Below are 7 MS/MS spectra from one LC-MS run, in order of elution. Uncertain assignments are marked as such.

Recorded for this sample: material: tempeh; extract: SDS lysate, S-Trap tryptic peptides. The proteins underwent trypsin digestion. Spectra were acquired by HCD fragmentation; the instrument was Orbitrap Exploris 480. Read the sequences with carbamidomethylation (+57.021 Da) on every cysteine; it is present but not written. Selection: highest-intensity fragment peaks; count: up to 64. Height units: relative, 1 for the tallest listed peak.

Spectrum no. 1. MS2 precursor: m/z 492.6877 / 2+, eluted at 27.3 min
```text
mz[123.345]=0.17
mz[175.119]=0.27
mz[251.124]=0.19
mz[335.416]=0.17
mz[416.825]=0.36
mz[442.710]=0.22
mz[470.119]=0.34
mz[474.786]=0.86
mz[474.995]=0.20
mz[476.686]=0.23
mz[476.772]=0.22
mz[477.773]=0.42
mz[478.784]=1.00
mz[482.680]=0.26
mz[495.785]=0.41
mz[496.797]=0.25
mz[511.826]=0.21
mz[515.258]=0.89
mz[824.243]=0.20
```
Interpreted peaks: none
Likeliest peptide: no confident match
Observed mass: 983.361 Da

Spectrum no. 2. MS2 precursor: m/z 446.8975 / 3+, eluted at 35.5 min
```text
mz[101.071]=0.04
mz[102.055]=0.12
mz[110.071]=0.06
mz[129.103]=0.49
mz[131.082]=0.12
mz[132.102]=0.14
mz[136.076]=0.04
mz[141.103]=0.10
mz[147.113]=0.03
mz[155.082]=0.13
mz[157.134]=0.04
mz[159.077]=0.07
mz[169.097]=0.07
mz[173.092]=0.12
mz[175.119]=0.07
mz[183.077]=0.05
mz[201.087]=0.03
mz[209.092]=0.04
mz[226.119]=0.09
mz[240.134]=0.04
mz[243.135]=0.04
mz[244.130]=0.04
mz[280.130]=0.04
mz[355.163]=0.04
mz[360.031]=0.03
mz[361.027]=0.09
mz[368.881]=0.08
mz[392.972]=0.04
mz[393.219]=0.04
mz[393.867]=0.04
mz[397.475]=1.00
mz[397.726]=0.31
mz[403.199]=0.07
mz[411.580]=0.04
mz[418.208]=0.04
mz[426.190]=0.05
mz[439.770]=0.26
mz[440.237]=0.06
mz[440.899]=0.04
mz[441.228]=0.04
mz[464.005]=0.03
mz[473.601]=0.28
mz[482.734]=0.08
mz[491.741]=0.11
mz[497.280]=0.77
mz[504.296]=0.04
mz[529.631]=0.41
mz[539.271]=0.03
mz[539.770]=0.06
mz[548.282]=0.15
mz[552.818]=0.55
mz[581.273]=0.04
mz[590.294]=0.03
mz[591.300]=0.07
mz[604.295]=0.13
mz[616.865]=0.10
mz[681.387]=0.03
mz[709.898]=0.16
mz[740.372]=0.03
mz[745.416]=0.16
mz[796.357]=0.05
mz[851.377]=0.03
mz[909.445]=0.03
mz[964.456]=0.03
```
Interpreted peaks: 101.071 is immonium Q, 102.055 is immonium E, 110.071 is immonium H, 132.102 is y1, 226.119 is b2-H2O, 243.135 is y2-H2O, 244.130 is b2, 440.899 is parent-H2O^3, 482.734 is y9-H2O^2, 491.741 is y9^2, 539.770 is b10^2, 548.282 is y10^2, 604.295 is b11^2, 740.372 is y6, 964.456 is y9-H2O
Likeliest peptide: DKLGGQHRDAEL (more likely than not, 80%)
Observed mass: 1337.671 Da

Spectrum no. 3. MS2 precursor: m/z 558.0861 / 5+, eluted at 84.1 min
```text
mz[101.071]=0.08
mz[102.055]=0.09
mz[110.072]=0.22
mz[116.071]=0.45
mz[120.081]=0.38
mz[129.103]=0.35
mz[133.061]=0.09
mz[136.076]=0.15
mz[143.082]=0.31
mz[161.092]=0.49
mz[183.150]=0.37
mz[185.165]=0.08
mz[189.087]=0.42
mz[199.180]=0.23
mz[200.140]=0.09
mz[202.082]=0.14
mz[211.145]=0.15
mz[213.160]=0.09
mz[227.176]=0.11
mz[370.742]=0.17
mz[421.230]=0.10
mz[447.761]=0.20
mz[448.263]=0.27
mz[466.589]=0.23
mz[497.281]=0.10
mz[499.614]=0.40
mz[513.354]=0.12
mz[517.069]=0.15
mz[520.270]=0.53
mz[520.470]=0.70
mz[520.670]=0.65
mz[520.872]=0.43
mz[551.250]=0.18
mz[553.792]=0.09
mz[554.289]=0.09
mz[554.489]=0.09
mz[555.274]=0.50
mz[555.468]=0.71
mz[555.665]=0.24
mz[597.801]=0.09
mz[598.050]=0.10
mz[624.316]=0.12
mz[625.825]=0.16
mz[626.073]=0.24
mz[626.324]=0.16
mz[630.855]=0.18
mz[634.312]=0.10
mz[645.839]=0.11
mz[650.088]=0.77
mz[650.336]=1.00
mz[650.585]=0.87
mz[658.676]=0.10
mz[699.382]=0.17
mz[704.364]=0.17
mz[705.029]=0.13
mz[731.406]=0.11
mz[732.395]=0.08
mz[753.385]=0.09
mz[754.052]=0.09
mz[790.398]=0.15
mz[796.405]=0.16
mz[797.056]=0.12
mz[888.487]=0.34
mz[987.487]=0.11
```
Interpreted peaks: none
Likeliest peptide: no reliable match
Observed mass: 2785.394 Da

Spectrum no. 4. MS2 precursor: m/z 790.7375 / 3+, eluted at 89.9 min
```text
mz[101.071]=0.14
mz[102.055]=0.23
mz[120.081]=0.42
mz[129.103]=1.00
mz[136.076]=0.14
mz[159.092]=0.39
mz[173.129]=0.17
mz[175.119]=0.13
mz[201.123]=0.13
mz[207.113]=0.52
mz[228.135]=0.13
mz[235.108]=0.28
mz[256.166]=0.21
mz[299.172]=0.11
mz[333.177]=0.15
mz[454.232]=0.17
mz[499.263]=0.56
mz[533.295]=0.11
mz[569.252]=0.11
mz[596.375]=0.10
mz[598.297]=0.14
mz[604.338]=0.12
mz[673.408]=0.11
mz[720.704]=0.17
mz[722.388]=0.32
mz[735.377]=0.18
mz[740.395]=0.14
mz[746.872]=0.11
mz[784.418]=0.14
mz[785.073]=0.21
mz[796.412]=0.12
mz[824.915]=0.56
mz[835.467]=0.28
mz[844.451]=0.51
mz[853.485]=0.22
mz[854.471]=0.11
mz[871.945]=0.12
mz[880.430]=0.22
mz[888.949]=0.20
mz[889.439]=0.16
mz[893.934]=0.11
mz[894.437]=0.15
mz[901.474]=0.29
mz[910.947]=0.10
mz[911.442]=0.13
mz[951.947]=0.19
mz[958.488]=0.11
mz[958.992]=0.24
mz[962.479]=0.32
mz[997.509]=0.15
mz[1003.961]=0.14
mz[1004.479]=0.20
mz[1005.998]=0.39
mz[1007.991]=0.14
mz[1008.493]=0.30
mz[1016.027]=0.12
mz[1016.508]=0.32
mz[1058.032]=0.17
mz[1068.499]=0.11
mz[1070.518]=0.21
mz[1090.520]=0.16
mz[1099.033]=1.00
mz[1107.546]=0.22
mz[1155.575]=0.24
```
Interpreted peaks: none
Likeliest peptide: no confident match
Observed mass: 2369.191 Da

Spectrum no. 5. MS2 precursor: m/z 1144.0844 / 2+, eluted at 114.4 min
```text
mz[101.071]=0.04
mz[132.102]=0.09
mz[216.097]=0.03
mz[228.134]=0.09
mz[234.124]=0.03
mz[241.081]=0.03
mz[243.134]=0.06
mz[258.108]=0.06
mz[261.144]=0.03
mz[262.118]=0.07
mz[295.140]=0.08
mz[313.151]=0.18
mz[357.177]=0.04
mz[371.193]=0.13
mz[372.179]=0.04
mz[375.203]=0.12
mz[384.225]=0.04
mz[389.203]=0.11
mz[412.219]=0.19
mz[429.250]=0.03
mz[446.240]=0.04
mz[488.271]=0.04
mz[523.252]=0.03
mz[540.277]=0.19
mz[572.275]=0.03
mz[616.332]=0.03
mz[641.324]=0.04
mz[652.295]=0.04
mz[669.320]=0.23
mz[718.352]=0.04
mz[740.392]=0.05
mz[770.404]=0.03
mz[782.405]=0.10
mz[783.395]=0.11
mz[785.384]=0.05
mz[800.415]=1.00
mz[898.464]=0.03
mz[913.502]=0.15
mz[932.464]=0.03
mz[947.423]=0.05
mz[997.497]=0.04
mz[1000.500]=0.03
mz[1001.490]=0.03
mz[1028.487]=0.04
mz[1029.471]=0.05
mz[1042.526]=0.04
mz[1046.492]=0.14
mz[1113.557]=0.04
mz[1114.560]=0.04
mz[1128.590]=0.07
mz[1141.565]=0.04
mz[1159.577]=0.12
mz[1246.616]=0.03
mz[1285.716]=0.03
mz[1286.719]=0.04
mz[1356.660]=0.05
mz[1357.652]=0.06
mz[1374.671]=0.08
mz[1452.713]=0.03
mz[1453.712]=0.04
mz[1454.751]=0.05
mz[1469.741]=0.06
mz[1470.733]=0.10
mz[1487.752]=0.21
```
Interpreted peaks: none
Likeliest peptide: no peptide assigned
Observed mass: 2286.154 Da

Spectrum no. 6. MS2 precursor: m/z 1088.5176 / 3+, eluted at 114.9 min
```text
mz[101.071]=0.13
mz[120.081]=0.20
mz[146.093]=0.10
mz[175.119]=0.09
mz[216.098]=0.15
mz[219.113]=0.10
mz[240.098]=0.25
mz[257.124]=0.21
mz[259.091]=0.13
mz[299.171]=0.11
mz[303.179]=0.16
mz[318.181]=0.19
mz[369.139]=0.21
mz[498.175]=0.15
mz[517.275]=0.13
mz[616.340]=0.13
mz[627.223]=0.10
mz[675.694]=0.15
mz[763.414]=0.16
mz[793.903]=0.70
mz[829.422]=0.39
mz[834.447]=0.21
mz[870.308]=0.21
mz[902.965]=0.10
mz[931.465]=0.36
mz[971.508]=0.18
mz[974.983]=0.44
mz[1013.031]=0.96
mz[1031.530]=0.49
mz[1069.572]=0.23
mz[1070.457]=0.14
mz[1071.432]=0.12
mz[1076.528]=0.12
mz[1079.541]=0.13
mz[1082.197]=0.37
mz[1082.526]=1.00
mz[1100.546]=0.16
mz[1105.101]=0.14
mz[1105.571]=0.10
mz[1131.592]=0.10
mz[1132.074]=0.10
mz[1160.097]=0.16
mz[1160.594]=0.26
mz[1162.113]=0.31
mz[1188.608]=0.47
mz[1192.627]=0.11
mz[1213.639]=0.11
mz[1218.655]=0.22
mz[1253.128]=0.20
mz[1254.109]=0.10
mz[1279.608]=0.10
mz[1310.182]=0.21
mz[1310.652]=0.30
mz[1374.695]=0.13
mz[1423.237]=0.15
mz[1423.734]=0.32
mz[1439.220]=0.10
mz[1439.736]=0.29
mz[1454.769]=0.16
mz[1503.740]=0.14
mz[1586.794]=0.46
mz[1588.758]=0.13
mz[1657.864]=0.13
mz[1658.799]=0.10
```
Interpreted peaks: none
Likeliest peptide: unassigned
Observed mass: 3262.531 Da

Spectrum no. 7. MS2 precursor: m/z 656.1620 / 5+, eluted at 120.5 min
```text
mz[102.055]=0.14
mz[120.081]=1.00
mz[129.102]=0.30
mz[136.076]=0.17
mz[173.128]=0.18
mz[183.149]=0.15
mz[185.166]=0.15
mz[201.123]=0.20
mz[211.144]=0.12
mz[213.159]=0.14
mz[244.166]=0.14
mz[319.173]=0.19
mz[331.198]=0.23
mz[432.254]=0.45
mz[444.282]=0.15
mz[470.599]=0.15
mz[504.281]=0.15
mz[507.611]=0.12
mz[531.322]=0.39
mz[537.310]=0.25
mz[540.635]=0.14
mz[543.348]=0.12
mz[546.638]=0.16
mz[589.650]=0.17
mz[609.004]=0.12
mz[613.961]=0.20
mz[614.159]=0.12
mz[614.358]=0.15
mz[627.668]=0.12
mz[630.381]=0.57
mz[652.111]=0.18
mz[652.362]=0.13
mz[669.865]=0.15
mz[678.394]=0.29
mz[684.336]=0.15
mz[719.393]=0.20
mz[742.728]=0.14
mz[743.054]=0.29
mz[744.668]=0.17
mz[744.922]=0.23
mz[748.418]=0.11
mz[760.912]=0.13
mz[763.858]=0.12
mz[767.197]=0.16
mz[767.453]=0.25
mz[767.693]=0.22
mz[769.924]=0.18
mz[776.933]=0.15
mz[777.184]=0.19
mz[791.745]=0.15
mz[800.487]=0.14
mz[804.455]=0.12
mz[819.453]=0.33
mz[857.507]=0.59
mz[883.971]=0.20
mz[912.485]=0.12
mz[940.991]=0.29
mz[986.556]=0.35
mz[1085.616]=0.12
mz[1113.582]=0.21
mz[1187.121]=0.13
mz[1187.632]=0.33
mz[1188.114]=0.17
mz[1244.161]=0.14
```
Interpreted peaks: 120.081 is immonium F, 185.166 is a2, 213.159 is b2, 319.173 is y3, 432.254 is y4, 531.322 is y5, 678.394 is y6, 742.728 is b20^3, 791.745 is b21^3, 1113.582 is b20^2, 1187.121 is b21^2, 1187.632 is b21^2+i
Likeliest peptide: IVQFQSKPNTILLPHHADADFLLFVLSGR (more likely than not, 80%)
Observed mass: 3275.774 Da
Likely interfering peptide: LRSPDDERKQIVTVEGGLSVISPK (4+), giving 244.166 is y2, 331.198 is y3, 444.282 is y4, 543.348 is y5, 630.381 is y6, 800.487 is y8, 857.507 is y9, 986.556 is y10, 1085.616 is y11